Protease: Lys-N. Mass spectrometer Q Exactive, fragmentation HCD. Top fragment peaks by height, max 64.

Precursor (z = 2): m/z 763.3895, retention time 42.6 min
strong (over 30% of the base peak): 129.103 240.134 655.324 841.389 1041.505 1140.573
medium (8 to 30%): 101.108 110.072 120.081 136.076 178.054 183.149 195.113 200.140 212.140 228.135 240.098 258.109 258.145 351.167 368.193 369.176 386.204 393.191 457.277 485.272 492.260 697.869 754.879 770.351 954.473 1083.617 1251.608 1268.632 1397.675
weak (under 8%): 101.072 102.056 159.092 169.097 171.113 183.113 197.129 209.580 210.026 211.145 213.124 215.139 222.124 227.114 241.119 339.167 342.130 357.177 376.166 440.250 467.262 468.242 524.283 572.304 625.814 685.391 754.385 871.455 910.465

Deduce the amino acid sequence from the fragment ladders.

At charge 2+, a precursor m/z of 763.3895 gives a neutral mass of 1524.764 Da.

y series, read from the C-terminus, beginning at water plus a proton (19.018):
y ion 393.191: +374.173 = a gap, left open
y ion 492.260: +99.069 = V
y ion 655.324: +163.064 = Y
y ion 770.351: +115.027 = D
y ion 841.389: +71.038 = A
y ion 954.473: +113.084 = L/I
y ion 1041.505: +87.032 = S
y ion 1140.573: +99.068 = V
y ion 1268.632: +128.059 = Q
y ion 1397.675: +129.043 = E
What is left from the last y ion to MH+: 128.10 = K

b ions: N-terminus first, starting mass one proton (1.007):
b2 258.145: +257.138 = a mass that would fit E + K, or R + T
b3 386.204: +128.059 = Q
b4 485.272: +99.068 = V
b5 572.304: +87.032 = S
b6 685.391: +113.087 = L/I
b ion 871.455: +186.064 = a mass that would fit W, or A + D, or E + G

The steps fix KEQVSLADYV{374.173}, where a mass stands for residues that they leave open. Leu and Ile weigh the same, so both are written L.

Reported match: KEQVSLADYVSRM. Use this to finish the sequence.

374.173: SRM, 374.174 by calculation
Its calculated mass is 1524.761 Da, and the precursor gives 1524.764.

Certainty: confident, 99%
Explained peaks:
101.072,imm Q
101.108,a(1)
102.056,imm E
136.076,imm Y
200.140,internal QV-28
228.135,internal QV
240.098,internal EQ-18
240.134,b(2)-18
241.119,b(2)-17
258.109,internal EQ
258.145,b(2)
339.167,internal EQV-18
357.177,internal EQV
368.193,b(3)-18
369.176,b(3)-17
376.166,y(3)-17
386.204,b(3)
393.191,y(3)
457.277,a(4)
467.262,b(4)-18
468.242,b(4)-17
485.272,b(4)
492.260,y(4)
572.304,b(5)
625.814,y(11)-18^2
655.324,y(5)
685.391,b(6)
754.385,parent-18^2
754.879,parent-17^2
770.351,y(6)
841.389,y(7)
871.455,b(8)
954.473,y(8)
1041.505,y(9)
1140.573,y(10)
1251.608,y(11)-17
1268.632,y(11)
1397.675,y(12)